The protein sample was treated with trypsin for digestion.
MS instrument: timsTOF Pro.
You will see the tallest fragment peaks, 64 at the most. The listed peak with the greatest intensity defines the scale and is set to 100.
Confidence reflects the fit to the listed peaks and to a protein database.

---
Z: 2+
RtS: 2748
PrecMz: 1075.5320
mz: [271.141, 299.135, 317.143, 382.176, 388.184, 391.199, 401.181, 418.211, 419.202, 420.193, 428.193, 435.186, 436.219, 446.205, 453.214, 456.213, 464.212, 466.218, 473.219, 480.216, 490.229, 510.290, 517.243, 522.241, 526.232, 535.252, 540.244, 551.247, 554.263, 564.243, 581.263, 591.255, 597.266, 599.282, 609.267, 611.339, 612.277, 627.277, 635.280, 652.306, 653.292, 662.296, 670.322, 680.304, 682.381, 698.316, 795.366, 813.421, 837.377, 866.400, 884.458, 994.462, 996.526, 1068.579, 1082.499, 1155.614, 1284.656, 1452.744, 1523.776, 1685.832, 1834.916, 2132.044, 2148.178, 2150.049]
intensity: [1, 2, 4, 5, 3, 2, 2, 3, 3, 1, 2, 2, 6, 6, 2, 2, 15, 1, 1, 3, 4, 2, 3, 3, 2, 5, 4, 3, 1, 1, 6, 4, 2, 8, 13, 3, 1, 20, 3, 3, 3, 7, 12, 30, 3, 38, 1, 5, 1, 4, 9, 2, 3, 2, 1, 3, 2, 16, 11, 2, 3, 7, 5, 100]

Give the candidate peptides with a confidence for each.
TGSAFYAPAESAIAMATSYLK [high]

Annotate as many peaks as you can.
prec = 2150.049; b7 = 698.316; b7-H2O = 680.304; b6 = 627.277; y14 = 1452.744; b5 = 464.212; b6-H2O = 609.267; a7 = 670.322; y15 = 1523.776; y8 = 884.458; a6 = 599.282; b5-H2O = 446.205; a5 = 436.219; y7 = 813.421; internal AFY = 382.176; b4 = 317.143; b9 = 866.400; y5 = 611.339; y11 = 1155.614; y6 = 682.381; y4 = 510.290; internal PAESA = 456.213; b4-H2O = 299.135; y10 = 1068.579; internal AFYA = 453.214; y12 = 1284.656; b8 = 795.366; b11 = 1082.499

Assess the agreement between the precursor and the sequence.
With a calculated m/z of 1075.5274, the error comes to +4.3 ppm.

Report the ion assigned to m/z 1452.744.
Peak m/z 1452.744 -> y14: the last 14 residues (PAESAIAMATSYLK), charge 1+.

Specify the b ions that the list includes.
b4, b5, b6, b7, b8, b9 and b11.

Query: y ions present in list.
y4, y5, y6, y7, y8, y10, y11, y12, y14 and y15.